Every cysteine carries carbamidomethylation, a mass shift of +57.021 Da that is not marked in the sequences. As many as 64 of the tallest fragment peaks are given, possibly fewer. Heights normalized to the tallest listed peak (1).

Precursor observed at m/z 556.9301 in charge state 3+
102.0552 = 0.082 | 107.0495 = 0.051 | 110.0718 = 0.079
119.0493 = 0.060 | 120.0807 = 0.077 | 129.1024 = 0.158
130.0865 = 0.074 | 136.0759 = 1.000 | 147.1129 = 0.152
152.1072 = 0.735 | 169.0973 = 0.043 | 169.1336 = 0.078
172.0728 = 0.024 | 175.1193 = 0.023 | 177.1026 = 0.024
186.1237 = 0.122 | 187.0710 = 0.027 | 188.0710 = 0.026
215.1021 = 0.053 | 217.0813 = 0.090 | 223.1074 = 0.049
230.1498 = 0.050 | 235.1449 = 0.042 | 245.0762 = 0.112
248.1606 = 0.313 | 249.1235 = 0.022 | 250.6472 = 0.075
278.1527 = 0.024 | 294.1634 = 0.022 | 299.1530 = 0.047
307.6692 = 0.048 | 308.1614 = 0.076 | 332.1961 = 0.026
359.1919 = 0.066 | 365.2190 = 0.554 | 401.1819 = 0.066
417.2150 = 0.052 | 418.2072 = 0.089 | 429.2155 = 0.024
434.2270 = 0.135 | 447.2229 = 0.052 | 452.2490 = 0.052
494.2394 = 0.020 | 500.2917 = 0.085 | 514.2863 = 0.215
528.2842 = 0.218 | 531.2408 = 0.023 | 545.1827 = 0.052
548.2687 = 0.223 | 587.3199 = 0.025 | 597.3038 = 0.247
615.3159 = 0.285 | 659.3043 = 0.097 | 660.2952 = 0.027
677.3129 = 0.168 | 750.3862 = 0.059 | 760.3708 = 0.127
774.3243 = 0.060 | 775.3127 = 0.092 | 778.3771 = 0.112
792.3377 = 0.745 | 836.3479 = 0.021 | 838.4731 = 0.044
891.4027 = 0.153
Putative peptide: PAK[+68.0262]YSYVDENGETK
Match confidence: very likely, 90%
Close rivals: none close
Modifications: crotonylation on K3; Calculated monoisotopic mass: 1667.7679 Da; Precursor error: +0.4 ppm; Matched intensity: 71%; Bond coverage: 11 of 13; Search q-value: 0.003; Species: Escherichia coli; Precursor neutral mass: 1667.768 Da; Order not shown by the fragments: P1-A2, G11-E12
Fragment assignments: [(147.1129, "y1"), (248.1606, "y2"), (434.2270, "y4"), (548.2687, "y5"), (677.3129, "y6"), (792.3377, "y7"), (891.4027, "y8"), (169.0973, "b2"), (365.2190, "b3"), (528.2842, "b4"), (615.3159, "b5"), (308.1614, "b5^2"), (778.3771, "b6"), (129.1024, "y1-H2O"), (130.0865, "y1-NH3"), (230.1498, "y2-H2O"), (359.1919, "y3-H2O"), (531.2408, "y5-NH3"), (659.3043, "y6-H2O"), (774.3243, "y7-H2O"), (775.3127, "y7-NH3"), (597.3038, "b5-H2O"), (299.1530, "b5-H2O^2"), (760.3708, "b6-H2O"), (587.3199, "a5"), (750.3862, "a6"), (172.0728, "int NG"), (187.0710, "int GE"), (215.1021, "int VD"), (217.0813, "int DE-CO"), (245.0762, "int DE"), (429.2155, "int K[+68.0262]YS-H2O"), (447.2229, "int K[+68.0262]YS"), (102.0552, "Imm-E"), (136.0759, "Imm-Y")]

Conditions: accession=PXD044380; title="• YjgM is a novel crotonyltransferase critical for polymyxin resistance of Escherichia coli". The sample was taken from Escherichia coli. Sample conditions: material: whole-cell protein; genotype: wild type; extract: crotonyl-lysine peptide enrichment. Enzyme: trypsin. The mass spectrometer used was Q Exactive, with HCD as the fragmentation method.